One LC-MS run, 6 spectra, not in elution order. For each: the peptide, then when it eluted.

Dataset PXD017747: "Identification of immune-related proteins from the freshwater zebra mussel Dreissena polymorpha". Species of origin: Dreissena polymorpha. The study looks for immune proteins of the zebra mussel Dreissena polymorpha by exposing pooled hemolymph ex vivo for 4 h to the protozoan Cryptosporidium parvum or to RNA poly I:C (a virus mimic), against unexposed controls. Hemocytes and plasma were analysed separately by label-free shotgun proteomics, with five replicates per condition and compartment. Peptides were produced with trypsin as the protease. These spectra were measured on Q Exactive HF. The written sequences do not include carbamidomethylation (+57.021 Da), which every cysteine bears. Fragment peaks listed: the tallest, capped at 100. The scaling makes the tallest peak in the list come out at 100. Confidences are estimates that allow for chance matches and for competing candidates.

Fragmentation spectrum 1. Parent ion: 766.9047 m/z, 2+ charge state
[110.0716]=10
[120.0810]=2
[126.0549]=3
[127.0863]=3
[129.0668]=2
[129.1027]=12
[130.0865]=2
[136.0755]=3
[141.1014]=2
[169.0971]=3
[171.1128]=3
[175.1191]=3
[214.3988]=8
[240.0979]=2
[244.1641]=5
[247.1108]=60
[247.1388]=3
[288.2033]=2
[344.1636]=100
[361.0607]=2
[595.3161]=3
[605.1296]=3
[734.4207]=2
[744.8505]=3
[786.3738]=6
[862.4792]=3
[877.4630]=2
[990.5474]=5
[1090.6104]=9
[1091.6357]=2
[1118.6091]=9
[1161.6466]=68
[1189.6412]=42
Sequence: GLAPRPAAQQQAPPM [high]
Identified fragments: 247.1108: y2, 344.1636: y3, 171.1128: b2, 990.5474: b10, 1118.6091: b11, 1189.6412: b12, 1090.6104: a11, 1161.6466: a12, 141.1014: int(AP-CO), 169.0971: int(AP)
Recorded at 39.7 min

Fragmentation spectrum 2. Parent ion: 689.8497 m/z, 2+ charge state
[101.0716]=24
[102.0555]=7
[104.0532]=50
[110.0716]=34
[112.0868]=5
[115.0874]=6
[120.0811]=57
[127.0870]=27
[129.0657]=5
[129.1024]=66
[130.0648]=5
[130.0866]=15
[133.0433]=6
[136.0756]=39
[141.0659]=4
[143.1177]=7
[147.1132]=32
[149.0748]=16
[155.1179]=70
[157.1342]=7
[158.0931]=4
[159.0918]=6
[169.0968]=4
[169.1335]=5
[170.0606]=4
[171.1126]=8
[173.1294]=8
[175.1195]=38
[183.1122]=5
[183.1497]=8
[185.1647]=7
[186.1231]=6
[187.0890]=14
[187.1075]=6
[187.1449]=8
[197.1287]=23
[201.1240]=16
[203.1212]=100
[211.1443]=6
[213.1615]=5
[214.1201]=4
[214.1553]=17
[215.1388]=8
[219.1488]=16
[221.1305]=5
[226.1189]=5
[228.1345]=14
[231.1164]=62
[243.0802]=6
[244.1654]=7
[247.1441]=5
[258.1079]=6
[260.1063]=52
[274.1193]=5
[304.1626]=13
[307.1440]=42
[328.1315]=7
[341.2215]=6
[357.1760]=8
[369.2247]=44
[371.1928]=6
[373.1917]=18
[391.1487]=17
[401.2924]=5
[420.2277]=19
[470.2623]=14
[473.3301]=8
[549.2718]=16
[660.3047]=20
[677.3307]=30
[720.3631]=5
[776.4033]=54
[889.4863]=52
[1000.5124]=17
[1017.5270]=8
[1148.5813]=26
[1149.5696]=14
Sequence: VMMQIVQELCK [high]
Identified fragments: 147.1132: y1, 307.1440: y2, 420.2277: y3, 549.2718: y4, 677.3307: y5, 776.4033: y6, 889.4863: y7, 1148.5813: y9, 231.1164: b2, 129.1024: y1-H2O, 130.0866: y1-NH3, 660.3047: y5-NH3, 1000.5124: y8-NH3, 203.1212: a2, 341.2215: int(QIV), 357.1760: int(VQE), 371.1928: int(QEL), 373.1917: int(MQI), 391.1487: int(MMQ), 470.2623: int(IVQE), 101.0716: imm. Q, 102.0555: imm. E, 104.0532: imm. M, 133.0433: imm. C(cam)
Recorded at 69.0 min

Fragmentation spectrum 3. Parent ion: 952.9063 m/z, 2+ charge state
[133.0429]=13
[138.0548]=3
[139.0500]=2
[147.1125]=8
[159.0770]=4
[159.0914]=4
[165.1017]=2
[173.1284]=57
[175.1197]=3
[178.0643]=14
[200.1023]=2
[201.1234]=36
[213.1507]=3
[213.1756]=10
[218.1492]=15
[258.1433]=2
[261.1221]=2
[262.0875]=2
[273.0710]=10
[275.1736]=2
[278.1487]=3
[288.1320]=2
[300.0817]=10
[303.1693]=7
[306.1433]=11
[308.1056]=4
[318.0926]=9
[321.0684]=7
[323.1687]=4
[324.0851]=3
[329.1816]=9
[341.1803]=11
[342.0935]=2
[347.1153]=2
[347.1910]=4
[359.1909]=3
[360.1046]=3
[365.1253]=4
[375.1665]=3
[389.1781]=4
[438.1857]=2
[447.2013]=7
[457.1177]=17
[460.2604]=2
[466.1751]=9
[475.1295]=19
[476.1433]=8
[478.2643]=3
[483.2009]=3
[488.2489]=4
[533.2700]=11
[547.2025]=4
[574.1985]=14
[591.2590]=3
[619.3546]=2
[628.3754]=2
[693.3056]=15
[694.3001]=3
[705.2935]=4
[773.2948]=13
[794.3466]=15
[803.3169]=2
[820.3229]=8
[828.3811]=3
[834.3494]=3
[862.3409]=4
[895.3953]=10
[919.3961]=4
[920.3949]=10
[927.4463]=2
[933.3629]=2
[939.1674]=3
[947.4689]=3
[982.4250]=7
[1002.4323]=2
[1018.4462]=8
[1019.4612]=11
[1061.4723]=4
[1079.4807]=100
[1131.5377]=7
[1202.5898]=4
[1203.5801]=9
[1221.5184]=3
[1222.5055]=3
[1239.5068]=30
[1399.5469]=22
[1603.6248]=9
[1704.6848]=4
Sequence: TVTGFCCPSTTCWEAK [high]
Identified fragments: 147.1125: y1, 218.1492: y2, 347.1910: y3, 533.2700: y4, 693.3056: y5, 794.3466: y6, 895.3953: y7, 982.4250: y8, 1079.4807: y9, 1239.5068: y10, 1399.5469: y11, 1603.6248: y13, 1704.6848: y14, 201.1234: b2, 359.1909: b4, 329.1816: y3-H2O, 483.2009: y8-NH3(2+), 1061.4723: y9-H2O, 341.1803: b4-H2O, 488.2489: b5-H2O, 173.1284: a2, 159.0770: int(TG), 258.1433: int(VTG), 288.1320: int(TGF-H2O), 306.1433: int(TGF), 308.1056: int(FC), 321.0684: int(CC), 347.1153: int(CW), 365.1253: int(GFC), 466.1751: int(TGFC), 133.0429: imm. C(cam), 159.0914: imm. W
Recorded at 55.7 min

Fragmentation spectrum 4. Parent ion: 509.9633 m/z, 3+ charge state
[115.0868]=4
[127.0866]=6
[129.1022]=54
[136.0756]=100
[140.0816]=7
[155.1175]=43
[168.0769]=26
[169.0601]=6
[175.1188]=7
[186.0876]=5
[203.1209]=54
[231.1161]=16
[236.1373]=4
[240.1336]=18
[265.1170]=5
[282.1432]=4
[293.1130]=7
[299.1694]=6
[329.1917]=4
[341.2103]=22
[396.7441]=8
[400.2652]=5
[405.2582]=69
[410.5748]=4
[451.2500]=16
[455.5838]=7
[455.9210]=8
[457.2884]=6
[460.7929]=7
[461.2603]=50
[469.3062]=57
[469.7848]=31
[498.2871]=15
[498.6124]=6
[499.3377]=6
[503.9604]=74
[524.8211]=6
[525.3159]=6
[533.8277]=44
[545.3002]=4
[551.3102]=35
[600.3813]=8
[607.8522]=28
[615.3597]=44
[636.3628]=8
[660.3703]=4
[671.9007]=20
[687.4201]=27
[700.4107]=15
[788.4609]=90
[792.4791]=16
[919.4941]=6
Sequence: QGLYEKPVRPGRK [high]
Identified fragments: 457.2884: y4, 405.2582: y7(2+), 469.3062: y8(2+), 533.8277: y9(2+), 615.3597: y10(2+), 410.5748: y10(3+), 671.9007: y11(2+), 700.4107: y12(2+), 186.0876: b2, 299.1694: b3, 129.1022: y1-H2O, 792.4791: y7-NH3, 396.7441: y7-NH3(2+), 460.7929: y8-NH3(2+), 524.8211: y9-H2O(2+), 525.3159: y9-NH3(2+), 168.0769: b2-H2O, 169.0601: b2-NH3, 282.1432: b3-NH3, 503.9604: parent-H2O(3+), 265.1170: int(YE-CO), 293.1130: int(YE), 136.0756: imm. Y
Recorded at 15.2 min

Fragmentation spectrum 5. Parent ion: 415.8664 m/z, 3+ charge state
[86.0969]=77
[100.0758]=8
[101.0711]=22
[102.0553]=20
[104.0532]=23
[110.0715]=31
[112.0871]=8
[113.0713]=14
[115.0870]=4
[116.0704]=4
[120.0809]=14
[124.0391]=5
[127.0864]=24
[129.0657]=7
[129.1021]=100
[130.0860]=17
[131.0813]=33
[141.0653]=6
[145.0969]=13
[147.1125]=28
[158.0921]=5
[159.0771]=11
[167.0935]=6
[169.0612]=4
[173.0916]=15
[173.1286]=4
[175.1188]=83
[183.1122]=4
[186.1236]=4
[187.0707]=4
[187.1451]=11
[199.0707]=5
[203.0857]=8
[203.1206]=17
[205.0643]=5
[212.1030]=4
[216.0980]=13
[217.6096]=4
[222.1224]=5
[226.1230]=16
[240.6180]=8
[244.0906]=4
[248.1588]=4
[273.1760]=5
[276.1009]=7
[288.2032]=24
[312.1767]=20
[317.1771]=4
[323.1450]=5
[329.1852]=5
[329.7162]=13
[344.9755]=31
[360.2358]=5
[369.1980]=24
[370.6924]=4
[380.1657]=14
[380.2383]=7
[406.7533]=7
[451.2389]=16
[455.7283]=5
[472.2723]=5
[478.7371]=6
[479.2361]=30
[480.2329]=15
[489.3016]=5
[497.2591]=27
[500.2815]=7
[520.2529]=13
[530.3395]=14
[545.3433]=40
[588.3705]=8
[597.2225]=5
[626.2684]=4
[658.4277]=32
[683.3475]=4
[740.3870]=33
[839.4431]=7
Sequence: AGM(+15.99)MVGSVQGHR [fairly high] / AGMM(+15.99)VGSVQGHR [very low]
Same sequence; the site is what is uncertain.
Identified fragments, taking the likeliest candidate: 175.1188: y1, 312.1767: y2, 369.1980: y3, 497.2591: y4, 370.6924: y7(2+), 839.4431: y8, 129.0657: b2, 276.1009: b3, 158.0921: y1-NH3, 480.2329: y4-NH3, 240.6180: y4-NH3(2+), 212.1030: b3-CH4SO, 101.0711: a2, 323.1450: int(QGH), 104.0532: imm. M, 110.0715: imm. H, 112.0871: imm. R-NH3
Recorded at 17.6 min

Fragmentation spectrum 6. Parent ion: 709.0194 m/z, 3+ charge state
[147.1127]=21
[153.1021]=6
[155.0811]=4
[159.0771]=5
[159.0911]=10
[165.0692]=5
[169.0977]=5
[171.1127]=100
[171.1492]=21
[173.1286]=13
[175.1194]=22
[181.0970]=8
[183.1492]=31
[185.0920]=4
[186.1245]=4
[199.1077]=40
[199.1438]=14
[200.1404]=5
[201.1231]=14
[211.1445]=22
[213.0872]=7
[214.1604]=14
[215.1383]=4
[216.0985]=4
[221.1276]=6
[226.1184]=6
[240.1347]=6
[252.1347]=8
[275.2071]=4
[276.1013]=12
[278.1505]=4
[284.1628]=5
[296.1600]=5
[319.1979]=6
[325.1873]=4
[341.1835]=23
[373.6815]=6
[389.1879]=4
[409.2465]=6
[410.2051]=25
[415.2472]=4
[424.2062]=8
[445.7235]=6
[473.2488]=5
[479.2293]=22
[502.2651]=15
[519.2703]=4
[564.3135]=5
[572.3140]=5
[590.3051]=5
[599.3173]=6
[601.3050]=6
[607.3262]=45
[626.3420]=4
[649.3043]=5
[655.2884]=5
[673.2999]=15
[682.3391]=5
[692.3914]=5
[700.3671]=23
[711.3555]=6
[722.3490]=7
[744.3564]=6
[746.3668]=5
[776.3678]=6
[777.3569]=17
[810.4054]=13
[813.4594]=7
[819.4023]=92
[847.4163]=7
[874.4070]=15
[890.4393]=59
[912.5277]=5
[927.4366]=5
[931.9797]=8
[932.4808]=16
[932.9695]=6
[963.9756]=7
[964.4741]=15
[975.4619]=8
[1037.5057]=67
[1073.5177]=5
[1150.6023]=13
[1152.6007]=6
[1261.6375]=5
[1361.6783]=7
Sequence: TPPLYQM(+15.99)QIFAPDKCTAK [high]
Identified fragments: 147.1127: y1, 319.1979: y3, 479.2293: y4, 607.3262: y5, 722.3490: y6, 819.4023: y7, 410.2051: y7(2+), 890.4393: y8, 445.7235: y8(2+), 1037.5057: y9, 1150.6023: y10, 963.9756: y16(2+), 199.1077: b2, 296.1600: b3, 409.2465: b4, 572.3140: b5, 700.3671: b6, 975.4619: b8, 200.1404: y2-H2O, 201.1231: y2-NH3, 931.9797: y16-CH4SO(2+), 181.0970: b2-H2O, 278.1505: b3-H2O, 171.1127: a2, 169.0977: int(AP), 183.1492: int(PL-CO), 185.0920: int(PD-CO), 211.1445: int(PL), 213.0872: int(PD), 276.1013: int(QM(+15.99)), 341.1835: int(PDK), 389.1879: int(M(+15.99)QI), 502.2651: int(PLYQ), 599.3173: int(PPLYQ), 649.3043: int(PLYQM(+15.99)), 673.2999: int(PDKCTA), 777.3569: int(PLYQM(+15.99)Q), 932.4808: y16-CH4SO(2+) iso1, 964.4741: y16(2+) iso1
Recorded at 51.8 min